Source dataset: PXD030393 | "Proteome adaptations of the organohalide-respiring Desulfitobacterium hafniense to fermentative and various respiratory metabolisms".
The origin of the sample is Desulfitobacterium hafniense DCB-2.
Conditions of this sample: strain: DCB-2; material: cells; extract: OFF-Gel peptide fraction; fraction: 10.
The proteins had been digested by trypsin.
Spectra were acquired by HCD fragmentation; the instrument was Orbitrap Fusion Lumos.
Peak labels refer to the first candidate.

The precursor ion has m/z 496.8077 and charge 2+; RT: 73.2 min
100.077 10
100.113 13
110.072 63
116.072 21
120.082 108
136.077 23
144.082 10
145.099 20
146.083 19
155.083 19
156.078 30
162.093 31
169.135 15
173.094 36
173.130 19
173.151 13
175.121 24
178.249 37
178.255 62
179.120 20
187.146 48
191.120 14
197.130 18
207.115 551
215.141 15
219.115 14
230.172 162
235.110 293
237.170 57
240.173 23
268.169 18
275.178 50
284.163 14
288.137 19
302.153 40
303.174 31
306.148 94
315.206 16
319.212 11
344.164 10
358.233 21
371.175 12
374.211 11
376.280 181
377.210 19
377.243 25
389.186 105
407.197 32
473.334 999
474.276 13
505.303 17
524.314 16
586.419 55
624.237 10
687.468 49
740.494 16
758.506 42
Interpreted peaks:
120.082,imm. F
145.099,internal AT-28
155.083,internal AT-18
173.094,internal AT
187.146,internal TL-28
191.120,internal FA-28
197.130,internal TL-18
207.115,a(2)
215.141,internal TL
219.115,internal FA
230.172,intact tag
235.110,b(2)
288.137,b(3)-18
306.148,b(3)
376.280,y(1)
389.186,b(4)-18
407.197,b(4)
473.334,y(2)
586.419,y(3)
687.468,y(4)
740.494,y(5)-18
758.506,y(5)
First choice: SFATLPK[TMT6plex], probability 0.98
PTMs: a TMT 6/10/11-plex tag on K7 | Calculated monoisotopic mass: 991.5905 Da | Error: +10.4 ppm | Share of listed intensity explained: 78% | Backbone bonds with an ion: 5 of 6 | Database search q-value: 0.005 | Protein: tryptophan synthase (Dhaf_0861, B8FX38) | Residues: 447-453